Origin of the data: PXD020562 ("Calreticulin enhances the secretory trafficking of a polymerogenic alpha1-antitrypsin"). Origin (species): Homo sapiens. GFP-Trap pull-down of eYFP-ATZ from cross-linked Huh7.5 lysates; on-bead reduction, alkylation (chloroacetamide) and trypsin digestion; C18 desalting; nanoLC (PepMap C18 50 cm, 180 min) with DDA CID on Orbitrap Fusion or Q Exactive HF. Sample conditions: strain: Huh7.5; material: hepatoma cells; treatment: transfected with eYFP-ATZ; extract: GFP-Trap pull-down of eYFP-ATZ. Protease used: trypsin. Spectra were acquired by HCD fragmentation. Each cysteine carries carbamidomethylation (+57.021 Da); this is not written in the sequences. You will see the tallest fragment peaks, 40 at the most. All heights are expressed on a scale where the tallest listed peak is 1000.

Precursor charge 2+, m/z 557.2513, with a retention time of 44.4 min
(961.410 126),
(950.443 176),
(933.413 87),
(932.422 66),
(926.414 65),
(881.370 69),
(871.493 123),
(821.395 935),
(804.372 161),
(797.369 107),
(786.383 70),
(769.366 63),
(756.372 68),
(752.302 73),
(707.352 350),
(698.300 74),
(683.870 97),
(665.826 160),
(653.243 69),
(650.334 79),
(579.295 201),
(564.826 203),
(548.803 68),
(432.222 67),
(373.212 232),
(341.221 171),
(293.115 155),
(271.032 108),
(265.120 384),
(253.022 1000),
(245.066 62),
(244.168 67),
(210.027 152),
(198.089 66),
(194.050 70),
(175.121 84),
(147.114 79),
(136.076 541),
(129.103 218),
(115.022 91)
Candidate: YENGAFQER 99%
PTMs: none
Formula: C48H68N14O17
Share of listed intensity explained: 47%
Bond coverage: 7 of 8
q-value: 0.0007
Protein match: Thymidylate kinase (DTYMK, P23919)
Precursor neutral mass: 1112.488 Da
Residues whose order the peaks leave open: Q7-E8
Annotated peaks:
| m/z | ion |
|---|---|
| 175.12 | y1 |
| 432.22 | y3 |
| 579.30 | y4 |
| 650.33 | y5 |
| 707.35 | y6 |
| 821.40 | y7 |
| 950.44 | y8 |
| 293.12 | b2 |
| 804.37 | y7-17 |
| 932.42 | y8-18 |
| 933.41 | y8-17 |
| 265.12 | a2 |
| 136.08 | imm. Y |